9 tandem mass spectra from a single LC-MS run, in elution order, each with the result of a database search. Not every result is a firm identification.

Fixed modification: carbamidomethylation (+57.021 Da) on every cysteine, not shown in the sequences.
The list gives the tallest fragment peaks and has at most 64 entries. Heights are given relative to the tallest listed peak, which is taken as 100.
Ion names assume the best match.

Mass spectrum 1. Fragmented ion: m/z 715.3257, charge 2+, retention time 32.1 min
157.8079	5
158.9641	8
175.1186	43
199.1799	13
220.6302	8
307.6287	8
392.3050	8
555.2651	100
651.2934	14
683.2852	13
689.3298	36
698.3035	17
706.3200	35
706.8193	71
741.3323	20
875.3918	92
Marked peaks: no ion series assigned
Best candidate: unknown

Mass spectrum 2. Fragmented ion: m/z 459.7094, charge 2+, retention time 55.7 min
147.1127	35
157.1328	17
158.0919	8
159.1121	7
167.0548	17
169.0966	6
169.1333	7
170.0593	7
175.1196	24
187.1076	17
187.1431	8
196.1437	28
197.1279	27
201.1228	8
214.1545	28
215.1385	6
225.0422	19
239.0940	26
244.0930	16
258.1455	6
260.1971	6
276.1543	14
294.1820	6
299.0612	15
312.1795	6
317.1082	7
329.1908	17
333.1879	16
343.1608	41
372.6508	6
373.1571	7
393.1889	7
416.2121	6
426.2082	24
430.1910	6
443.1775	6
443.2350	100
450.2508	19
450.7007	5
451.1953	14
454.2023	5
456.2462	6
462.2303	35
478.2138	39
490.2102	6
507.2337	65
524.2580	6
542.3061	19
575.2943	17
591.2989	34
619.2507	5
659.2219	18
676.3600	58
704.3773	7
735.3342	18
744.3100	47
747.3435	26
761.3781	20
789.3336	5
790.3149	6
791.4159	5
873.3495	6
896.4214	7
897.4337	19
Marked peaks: no ion series assigned
Best candidate: none found

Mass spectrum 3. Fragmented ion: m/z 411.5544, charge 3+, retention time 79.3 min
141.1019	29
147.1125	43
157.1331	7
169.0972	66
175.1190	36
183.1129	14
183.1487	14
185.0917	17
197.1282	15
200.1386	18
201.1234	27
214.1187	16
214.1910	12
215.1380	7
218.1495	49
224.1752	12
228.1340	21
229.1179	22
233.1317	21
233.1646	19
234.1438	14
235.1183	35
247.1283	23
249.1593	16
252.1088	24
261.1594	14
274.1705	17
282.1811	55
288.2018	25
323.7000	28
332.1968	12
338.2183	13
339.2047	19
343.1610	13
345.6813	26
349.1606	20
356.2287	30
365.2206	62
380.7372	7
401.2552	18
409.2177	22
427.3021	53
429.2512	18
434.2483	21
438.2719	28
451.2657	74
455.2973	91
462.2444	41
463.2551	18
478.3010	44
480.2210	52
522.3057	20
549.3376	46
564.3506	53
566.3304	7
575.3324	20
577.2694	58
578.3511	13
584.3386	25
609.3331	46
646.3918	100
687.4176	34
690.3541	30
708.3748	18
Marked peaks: no ion series assigned
Best candidate: no peptide assigned

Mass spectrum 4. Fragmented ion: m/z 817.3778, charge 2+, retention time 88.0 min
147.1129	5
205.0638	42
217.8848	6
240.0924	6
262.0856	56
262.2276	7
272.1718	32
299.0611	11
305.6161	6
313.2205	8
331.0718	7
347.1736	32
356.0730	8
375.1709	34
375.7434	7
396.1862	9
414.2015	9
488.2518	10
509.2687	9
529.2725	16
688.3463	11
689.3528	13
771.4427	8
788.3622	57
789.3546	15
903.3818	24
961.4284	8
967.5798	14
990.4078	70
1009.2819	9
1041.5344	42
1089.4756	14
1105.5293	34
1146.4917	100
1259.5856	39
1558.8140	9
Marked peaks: no ion series assigned
Best candidate: unidentified

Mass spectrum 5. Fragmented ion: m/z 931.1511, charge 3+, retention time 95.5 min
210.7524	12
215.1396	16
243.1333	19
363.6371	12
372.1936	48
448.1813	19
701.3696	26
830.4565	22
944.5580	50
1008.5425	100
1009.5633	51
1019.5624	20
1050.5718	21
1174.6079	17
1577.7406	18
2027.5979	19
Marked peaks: no ion series assigned
Best candidate: not identified

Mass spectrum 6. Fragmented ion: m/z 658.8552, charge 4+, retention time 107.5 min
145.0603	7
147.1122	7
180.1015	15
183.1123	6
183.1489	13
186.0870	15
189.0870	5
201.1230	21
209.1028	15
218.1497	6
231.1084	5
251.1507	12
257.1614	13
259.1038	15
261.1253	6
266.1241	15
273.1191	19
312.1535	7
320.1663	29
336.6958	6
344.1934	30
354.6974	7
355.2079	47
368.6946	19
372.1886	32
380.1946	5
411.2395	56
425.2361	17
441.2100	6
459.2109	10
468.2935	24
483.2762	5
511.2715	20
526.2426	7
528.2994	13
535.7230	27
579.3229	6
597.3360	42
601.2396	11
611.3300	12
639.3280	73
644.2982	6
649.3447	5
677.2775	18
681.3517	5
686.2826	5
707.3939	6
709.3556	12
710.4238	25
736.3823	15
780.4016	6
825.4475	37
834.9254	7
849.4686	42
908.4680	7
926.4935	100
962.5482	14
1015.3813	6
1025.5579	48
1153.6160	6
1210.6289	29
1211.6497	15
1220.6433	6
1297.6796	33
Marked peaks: no ion series assigned
Best candidate: none found

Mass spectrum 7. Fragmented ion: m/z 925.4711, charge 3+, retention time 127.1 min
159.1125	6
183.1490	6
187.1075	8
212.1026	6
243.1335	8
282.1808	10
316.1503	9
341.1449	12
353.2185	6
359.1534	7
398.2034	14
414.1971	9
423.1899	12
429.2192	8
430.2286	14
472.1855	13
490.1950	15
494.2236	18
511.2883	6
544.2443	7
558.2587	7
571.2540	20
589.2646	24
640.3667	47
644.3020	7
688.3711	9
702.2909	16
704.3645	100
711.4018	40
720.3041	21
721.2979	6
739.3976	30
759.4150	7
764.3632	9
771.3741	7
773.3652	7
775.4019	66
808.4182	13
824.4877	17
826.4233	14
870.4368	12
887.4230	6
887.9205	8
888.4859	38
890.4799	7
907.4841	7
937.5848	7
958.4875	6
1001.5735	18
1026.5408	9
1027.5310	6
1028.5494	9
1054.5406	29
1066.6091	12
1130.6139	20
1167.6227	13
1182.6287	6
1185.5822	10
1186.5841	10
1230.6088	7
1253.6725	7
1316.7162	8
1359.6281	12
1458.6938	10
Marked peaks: 159.11 is int(VS-CO), 187.11 is int(VS), 243.13 is int(IE), 282.18 is int(IAP), 316.15 is int(EVS), 341.14 is b4-H2O, 353.22 is int(APIA), 359.15 is b4, 398.20 is int(PGDK), 423.19 is y3, 429.22 is int(PIAM[Oxidation]), 430.23 is y4-CH4SO, 472.19 is b5-H2O, 490.20 is b5, 494.22 is y4, 511.29 is int(PGDKI), 558.26 is int(PIAM[Oxidation]E), 571.25 is b6-H2O, 589.26 is b6, 640.37 is y6-CH4SO, 702.29 is b7-H2O, 704.36 is y6, 711.40 is y7-CH4SO, 720.30 is b7, 764.36 is b15-H2O^2, 773.37 is b15^2, 775.40 is y7, 824.49 is y8-CH4SO, 887.42 is b17^2, 887.92 is b17^2 isotope, 888.49 is y8, 1001.57 is y9, 1066.61 is y10-CH4SO, 1130.61 is y10, 1316.72 is y12, 1359.63 is b13, 1458.69 is b14
Best candidate: AGTEMVMPGDKIEVSVELIAPIAM[Oxidation]EK
Certainty: confident, 99%
Other possibilities: none

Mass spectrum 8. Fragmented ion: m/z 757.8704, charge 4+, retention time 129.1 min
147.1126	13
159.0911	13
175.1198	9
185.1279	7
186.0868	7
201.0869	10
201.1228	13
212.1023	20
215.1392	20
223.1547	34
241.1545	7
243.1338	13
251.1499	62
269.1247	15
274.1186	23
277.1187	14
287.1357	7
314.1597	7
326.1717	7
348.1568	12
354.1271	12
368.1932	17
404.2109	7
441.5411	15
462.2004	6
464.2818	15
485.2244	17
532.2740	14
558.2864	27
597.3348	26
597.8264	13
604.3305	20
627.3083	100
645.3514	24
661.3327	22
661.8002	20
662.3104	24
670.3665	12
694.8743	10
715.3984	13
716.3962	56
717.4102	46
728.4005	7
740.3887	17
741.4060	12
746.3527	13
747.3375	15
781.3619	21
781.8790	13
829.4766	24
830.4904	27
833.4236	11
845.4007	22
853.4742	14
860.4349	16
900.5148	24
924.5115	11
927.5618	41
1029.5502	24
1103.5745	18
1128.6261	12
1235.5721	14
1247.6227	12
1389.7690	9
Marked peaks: 147.11 is y1, 201.12 is y2-NH3, 223.15 is a2, 251.15 is b2, 326.17 is int(PLD), 348.16 is int(FEA), 368.19 is int(PAAQ), 404.21 is y4, 441.54 is b11^3, 532.27 is y5, 645.35 is y6, 661.33 is y12-H2O^2, 661.80 is b11^2, 716.40 is y7, 781.36 is b14^2, 829.48 is y8, 845.40 is b15^2, 860.43 is b7, 900.51 is y9, 1029.55 is y10
Best candidate: HLPLDFHPM[Oxidation]AM[Oxidation]PAAQYFEAIALQDAAK
Certainty: confident, 99%
Other possibilities: none

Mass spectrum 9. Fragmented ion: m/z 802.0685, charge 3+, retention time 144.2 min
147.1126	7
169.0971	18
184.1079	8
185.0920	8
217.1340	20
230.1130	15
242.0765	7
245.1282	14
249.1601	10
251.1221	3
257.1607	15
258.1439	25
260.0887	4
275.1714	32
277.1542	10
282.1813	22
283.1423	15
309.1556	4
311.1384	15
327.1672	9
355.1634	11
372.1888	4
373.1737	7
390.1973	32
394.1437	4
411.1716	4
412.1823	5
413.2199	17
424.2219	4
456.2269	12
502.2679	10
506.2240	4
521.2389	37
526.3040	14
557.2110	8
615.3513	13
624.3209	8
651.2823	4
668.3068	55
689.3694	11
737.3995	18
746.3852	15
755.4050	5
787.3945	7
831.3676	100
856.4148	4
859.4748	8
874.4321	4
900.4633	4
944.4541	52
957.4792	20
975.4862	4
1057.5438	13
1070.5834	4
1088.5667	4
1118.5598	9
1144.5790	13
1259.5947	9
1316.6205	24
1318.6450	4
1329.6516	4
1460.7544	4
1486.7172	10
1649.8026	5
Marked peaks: 147.11 is y1, 169.10 is int(PA), 217.13 is int(PF-CO), 230.11 is b3, 242.08 is int(GDS-H2O), 245.13 is int(PF), 249.16 is int(IY-CO), 257.16 is y2-H2O, 258.14 is y2-NH3, 260.09 is int(GDS), 275.17 is y2, 277.15 is int(IY), 282.18 is int(PAI), 283.14 is int(YF-CO), 309.16 is b4-H2O, 311.14 is int(YF), 327.17 is b4, 372.19 is y3-H2O, 373.17 is y3-NH3, 390.20 is y3, 394.14 is int(FMD), 413.22 is int(PFPA), 424.22 is int(IYF), 456.23 is b5-H2O, 502.27 is int(PAIYG), 521.24 is y4, 526.30 is int(PFPAI), 615.35 is int(PAIYGI), 624.32 is b7-H2O, 651.28 is y5-NH3, 668.31 is y5, 689.37 is int(PFPAIY), 737.40 is b8-H2O, 755.41 is b8, 831.37 is y6, 900.46 is b9-H2O, 944.45 is y7, 957.48 is b10-H2O, 975.49 is b10, 1057.54 is y8, 1070.58 is b11-H2O, 1088.57 is b11, 1144.58 is y9, 1259.59 is y10, 1316.62 is y11, 1329.65 is b14-H2O, 1460.75 is b15, 1486.72 is y13, 1649.80 is y14
Best candidate: GATPFPAIYGIGDSLIYFMDQK
Certainty: confident, 99%
Other possibilities: none

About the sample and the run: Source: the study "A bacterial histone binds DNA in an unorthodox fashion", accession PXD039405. Sample conditions: organism: Bdellovibrio bacteriovorus; material: cells; extract: whole cell extract; method: Q Exactive, HCD, 120 min gradient. The digest was prepared with trypsin. The peptide ions were fragmented by HCD.